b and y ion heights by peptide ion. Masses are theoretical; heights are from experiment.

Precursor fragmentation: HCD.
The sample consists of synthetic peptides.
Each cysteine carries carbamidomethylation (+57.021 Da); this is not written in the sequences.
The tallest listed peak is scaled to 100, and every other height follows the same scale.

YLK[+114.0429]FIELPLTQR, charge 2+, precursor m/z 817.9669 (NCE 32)
175.119 (10%)(y1) 277.155 (5%)(b2) 303.178 (5%)(y2)
404.225 (7%)(y3) 519.293 (40%)(b3) 614.362 (57%)(y5)
666.361 (13%)(b4) 679.893 (11%)(y10++) 727.446 (27%)(y6)
779.445 (5%)(b5) 856.489 (52%)(y7) 908.488 (7%)(b6)
969.573 (61%)(y8) 1116.641 (100%)(y9) 1358.779 (13%)(y10)

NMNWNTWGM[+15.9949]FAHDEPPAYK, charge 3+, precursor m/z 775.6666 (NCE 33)
147.113 (27%)(y1) 246.091 (60%)(b2) 310.176 (27%)(y2)
360.134 (26%)(b3) 478.266 (20%)(y4) 478.727 (8%)(y8++)
546.213 (5%)(b4) 575.319 (100%)(y5) 587.780 (4%)(y10++)
689.808 (26%)(y12++) 704.361 (19%)(y6) 782.848 (15%)(y13++)
819.388 (16%)(y7) 833.372 (12%)(y14++) 890.393 (15%)(y15++)
956.447 (23%)(y8) 1027.484 (13%)(y9) 1040.454 (3%)(y17++)
1174.553 (11%)(y10) 1378.610 (8%)(y12)

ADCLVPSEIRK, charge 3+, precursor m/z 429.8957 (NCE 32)
147.113 (2%)(y1) 187.071 (15%)(b2) 208.653 (2%)(y3++)
303.214 (3%)(y2) 316.690 (2%)(y5++) 347.102 (20%)(b3)
365.216 (75%)(y6++) 414.751 (12%)(y7++) 416.298 (15%)(y3)
460.186 (4%)(b4) 471.293 (1%)(y8++) 545.341 (10%)(y4)
551.308 (2%)(y9++) 559.254 (1%)(b5) 632.373 (29%)(y5)
729.425 (100%)(y6) 828.494 (13%)(y7) 941.578 (2%)(y8)

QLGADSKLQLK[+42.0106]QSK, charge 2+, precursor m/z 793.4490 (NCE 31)
147.113 (18%)(y1) 234.145 (62%)(y2) 242.150 (74%)(b2)
299.171 (47%)(b3) 362.203 (39%)(y3) 532.309 (77%)(y4)
551.335 (44%)(y9++) 645.393 (64%)(y5) 672.878 (40%)(y12++)
729.420 (40%)(y13++) 773.452 (60%)(y6) 886.536 (100%)(y7)
1014.631 (17%)(y8) 1101.663 (57%)(y9) 1216.690 (20%)(y10)
1344.748 (73%)(y12)

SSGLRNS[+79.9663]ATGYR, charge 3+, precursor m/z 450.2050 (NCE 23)
175.071 (18%)(b2) 175.119 (1%)(y1) 248.629 (2%)(y4++)
395.204 (9%)(y3) 496.251 (11%)(y4) 502.719 (7%)(y8++)
559.261 (8%)(y9++) 567.289 (3%)(y5) 587.772 (100%)(y10++)
631.288 (31%)(y11++)

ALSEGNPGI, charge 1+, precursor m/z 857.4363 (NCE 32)
185.128 (6%)(b2) 189.123 (2%)(y2) 272.160 (5%)(b3)
286.176 (100%)(y3) 400.219 (7%)(y4) 401.203 (3%)(b4)
457.241 (1%)(y5) 458.225 (4%)(b5) 572.267 (13%)(b6)
669.320 (2%)(b7) 673.315 (2%)(y7) 726.342 (2%)(b8)

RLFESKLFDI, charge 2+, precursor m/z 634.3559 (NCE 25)
247.129 (10%)(y2) 394.197 (10%)(y3) 511.295 (50%)(b8++)
546.303 (10%)(b4) 568.809 (100%)(b9++) 761.430 (20%)(b6)
874.515 (30%)(b7)

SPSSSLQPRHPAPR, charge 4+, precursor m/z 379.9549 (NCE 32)
175.119 (24%)(y1) 185.092 (22%)(b2) 220.634 (50%)(y4++)
272.124 (3%)(b3) 272.172 (51%)(y2) 277.496 (2%)(y7+++)
289.164 (3%)(y5++) 343.209 (27%)(y3) 357.877 (2%)(y9+++)
359.156 (6%)(b4) 367.214 (3%)(y6++) 386.888 (5%)(y10+++)
415.741 (92%)(y7++) 415.899 (7%)(y11+++) 440.262 (47%)(y4)
444.909 (5%)(y12+++) 446.188 (1%)(b5) 448.234 (1%)(b13+++)
477.260 (2%)(y13+++) 479.770 (36%)(y8++) 536.312 (39%)(y9++)
577.320 (13%)(y5) 579.828 (100%)(y10++) 623.344 (55%)(y11++)
666.860 (40%)(y12++) 671.847 (4%)(b13++)

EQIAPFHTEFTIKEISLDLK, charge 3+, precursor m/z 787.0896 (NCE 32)
147.113 (27%)(y1) 258.108 (100%)(b2) 260.197 (77%)(y2)
371.193 (29%)(b3) 375.224 (12%)(y3) 442.230 (7%)(b4)
473.284 (5%)(y8++) 488.308 (8%)(y4) 575.340 (22%)(y5)
580.350 (3%)(y10++) 653.884 (2%)(y11++) 688.424 (15%)(y6)
707.854 (6%)(b12++) 718.406 (2%)(y12++) 768.930 (6%)(y13++)
817.467 (27%)(y7) 836.422 (2%)(b14++) 837.459 (30%)(y14++)
910.993 (8%)(y15++) 945.562 (21%)(y8) 959.520 (84%)(y16++)
995.038 (41%)(y17++) 1050.536 (5%)(b18++) 1051.580 (19%)(y18++)
1053.500 (2%)(b9) 1058.646 (7%)(y9) 1159.693 (8%)(y10)
1301.616 (2%)(b11) 1306.762 (9%)(y11) 1414.700 (5%)(b12)
1435.804 (6%)(y12) 1536.852 (10%)(y13)

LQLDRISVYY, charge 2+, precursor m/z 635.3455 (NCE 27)
182.081 (25%)(y1) 242.150 (25%)(b2) 345.145 (52%)(y2)
355.234 (2%)(b3) 413.743 (6%)(b7++) 444.213 (1%)(y3)
463.277 (6%)(b8++) 544.809 (4%)(b9++) 626.362 (5%)(b5)
739.446 (6%)(b6) 826.478 (13%)(b7) 915.457 (10%)(y7)
925.547 (100%)(b8) 1028.541 (59%)(y8) 1088.610 (34%)(b9)
1156.600 (4%)(y9)

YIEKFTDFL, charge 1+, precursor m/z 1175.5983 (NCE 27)
277.155 (17%)(b2) 406.197 (22%)(b3) 534.292 (28%)(b4)
681.361 (65%)(b5) 770.408 (32%)(y6) 782.408 (68%)(b6)
897.435 (87%)(b7) 899.451 (35%)(y7) 1044.504 (100%)(b8)